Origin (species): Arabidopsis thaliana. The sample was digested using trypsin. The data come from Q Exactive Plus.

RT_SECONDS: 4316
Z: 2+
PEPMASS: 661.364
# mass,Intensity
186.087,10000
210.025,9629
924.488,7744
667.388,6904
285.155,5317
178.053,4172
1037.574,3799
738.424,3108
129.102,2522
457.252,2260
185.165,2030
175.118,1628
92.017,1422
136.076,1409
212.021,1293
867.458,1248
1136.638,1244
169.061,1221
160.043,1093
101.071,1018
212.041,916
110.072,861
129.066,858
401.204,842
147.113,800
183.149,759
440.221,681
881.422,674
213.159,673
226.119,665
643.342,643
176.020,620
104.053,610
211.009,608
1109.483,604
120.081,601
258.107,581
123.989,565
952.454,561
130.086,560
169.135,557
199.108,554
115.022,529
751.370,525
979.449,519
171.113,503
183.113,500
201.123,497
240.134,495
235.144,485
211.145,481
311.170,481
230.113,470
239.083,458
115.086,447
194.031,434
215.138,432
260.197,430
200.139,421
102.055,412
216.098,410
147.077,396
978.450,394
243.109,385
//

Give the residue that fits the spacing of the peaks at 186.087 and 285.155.
The gap comes to 99.068. The residue that fits is valine (V), residue mass 99.068.

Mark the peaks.
y1 +R (175.118) | y4 +PAN (457.252) | y6 +PL (667.388) | y7 +A (738.424) | y9 +GE (924.488) | y10 +I (1037.574) | y11 +V (1136.638) | b2 +GQ (186.087) | b3 +V (285.155) | y4-NH3 (440.221) | b2-NH3 (169.061) | internal IG (171.113) | internal PL-CO (183.149) | internal VI-CO (185.165) | internal PL (211.145) | internal VI (213.159) | internal GEA (258.107) | Q immonium (101.071) | E immonium (102.055)

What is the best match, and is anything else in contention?
GQVIGEAPLPANR
ID confidence: firm

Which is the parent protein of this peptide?
Late embryogenesis abundant protein LEA-2 subgroup domain-containing protein (Q8LE22), residues 138 to 150; number of other genes with the same peptide: 3.